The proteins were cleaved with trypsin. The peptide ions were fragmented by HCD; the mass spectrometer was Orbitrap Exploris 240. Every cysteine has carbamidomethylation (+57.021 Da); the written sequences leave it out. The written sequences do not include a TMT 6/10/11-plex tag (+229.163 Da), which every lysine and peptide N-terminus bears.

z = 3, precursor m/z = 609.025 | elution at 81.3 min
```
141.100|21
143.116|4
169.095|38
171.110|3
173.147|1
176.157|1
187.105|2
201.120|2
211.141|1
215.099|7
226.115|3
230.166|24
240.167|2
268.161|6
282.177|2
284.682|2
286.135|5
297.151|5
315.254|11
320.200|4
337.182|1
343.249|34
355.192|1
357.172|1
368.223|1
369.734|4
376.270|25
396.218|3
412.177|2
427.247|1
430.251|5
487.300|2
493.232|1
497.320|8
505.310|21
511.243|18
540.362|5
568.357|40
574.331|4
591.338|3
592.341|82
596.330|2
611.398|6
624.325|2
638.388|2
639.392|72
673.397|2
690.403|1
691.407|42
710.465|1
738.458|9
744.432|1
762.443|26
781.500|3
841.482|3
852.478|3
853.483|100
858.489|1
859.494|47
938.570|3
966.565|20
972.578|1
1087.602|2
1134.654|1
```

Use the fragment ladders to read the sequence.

From precursor m/z 609.025 and charge 3+, the neutral mass comes to 1824.053 Da.

The y ladder begins at 19.018 (water plus a proton) and is read from the C-terminus:
y1 376.270: +357.252 = K(+229.16)
y2 505.310: +129.040 = E
y3 592.341: +87.031 = S
y4 691.407: +99.066 = V
y5 762.443: +71.036 = A
y6 859.494: +97.051 = P
y7 972.578: +113.084 = L/I
y8 1087.602: +115.024 = D
Going from the last y ion to the whole peptide (MH+): 737.46 = a gap of unknown composition

The b series goes from the N-terminus, and its starting value is a proton (1.007):
b1 343.249: +342.242 = L/I with the terminal +229.16
b3 497.320: +154.071 = possibly G + P (order not shown)
b4 568.357: +71.037 = A
b5 639.392: +71.035 = A
b6 738.458: +99.066 = V
b7 853.483: +115.025 = D
b8 966.565: +113.082 = L/I
b10 1134.654: +168.089 = possibly A + P (order not shown)

What the steps support is L[gap 154.071]AAVDLPAVSEK; they leave the rest open. L = Leu or Ile.

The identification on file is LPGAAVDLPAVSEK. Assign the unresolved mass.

PG accounts for the 154.071 gap (calc. 154.074).
The whole peptide comes to 1824.076 Da, against 1824.053 measured.

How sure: secure
Explained peaks: [(376.270, "y1 +K"), (505.310, "y2 +E"), (592.341, "y3 +S"), (691.407, "y4 +V"), (762.443, "y5 +A"), (859.494, "y6 +P"), (430.251, "y6^2"), (972.578, "y7 +L"), (1087.602, "y8 +D"), (343.249, "b1 +L"), (497.320, "b3 +PG"), (568.357, "b4 +A"), (639.392, "b5 +A"), (738.458, "b6 +V"), (853.483, "b7 +D"), (966.565, "b8 +L"), (1134.654, "b10 +PA"), (487.300, "y2-H2O"), (574.331, "y3-H2O"), (673.397, "y4-H2O"), (744.432, "y5-H2O"), (841.482, "y6-H2O"), (315.254, "a1"), (540.362, "a4"), (611.398, "a5"), (710.465, "a6"), (938.570, "a8"), (141.100, "int. PA-CO"), (143.116, "int. AV-CO"), (169.095, "int. PA"), (171.110, "int. AV"), (187.105, "int. VS"), (211.141, "int. LP"), (215.099, "int. VD"), (226.115, "int. PGA"), (268.161, "int. PAV"), (282.177, "int. LPA"), (286.135, "int. AVD"), (297.151, "int. PGAA"), (355.192, "int. PAVS"), (357.172, "int. AAVD"), (396.218, "int. PGAAV"), (511.243, "int. PGAAVD"), (230.166, "intact tag")]